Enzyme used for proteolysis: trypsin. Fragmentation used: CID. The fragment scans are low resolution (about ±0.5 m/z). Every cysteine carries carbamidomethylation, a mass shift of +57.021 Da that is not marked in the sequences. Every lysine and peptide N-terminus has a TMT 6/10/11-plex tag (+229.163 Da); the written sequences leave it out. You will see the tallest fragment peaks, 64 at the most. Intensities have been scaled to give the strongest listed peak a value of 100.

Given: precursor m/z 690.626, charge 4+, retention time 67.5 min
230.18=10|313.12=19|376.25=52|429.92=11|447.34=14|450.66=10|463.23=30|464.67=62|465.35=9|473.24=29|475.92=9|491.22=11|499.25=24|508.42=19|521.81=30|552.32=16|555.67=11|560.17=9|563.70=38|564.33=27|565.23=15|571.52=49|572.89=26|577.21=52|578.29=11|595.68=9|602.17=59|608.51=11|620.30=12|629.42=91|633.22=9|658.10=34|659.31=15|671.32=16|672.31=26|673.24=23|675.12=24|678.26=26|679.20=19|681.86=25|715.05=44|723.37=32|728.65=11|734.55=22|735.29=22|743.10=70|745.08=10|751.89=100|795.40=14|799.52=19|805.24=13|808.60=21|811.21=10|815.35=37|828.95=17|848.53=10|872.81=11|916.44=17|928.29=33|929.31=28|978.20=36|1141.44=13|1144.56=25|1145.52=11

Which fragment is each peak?
m/z 376.25: y1
m/z 463.23: y2
m/z 577.21: y3
m/z 552.32: y8^2
m/z 723.37: y11^2
m/z 751.89: y12^2
m/z 808.60: y13^2
m/z 872.81: y14^2
m/z 916.44: y15^2
m/z 815.35: b5
m/z 1144.56: b8
m/z 629.42: b9^2
m/z 658.10: b10^2
m/z 828.95: b13^2
m/z 978.20: b16^2
m/z 848.53: b14-18^2
m/z 578.29: y3+i
m/z 1145.52: b8+i

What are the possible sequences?
QTLDQLSEIGQDVGQLLDNSK
Match probability: 99%

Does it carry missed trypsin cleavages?
None.

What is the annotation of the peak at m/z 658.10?
Ion b10^2 is the peak at m/z 658.10: the first 10 residues (QTLDQLSEIG), charge 2+.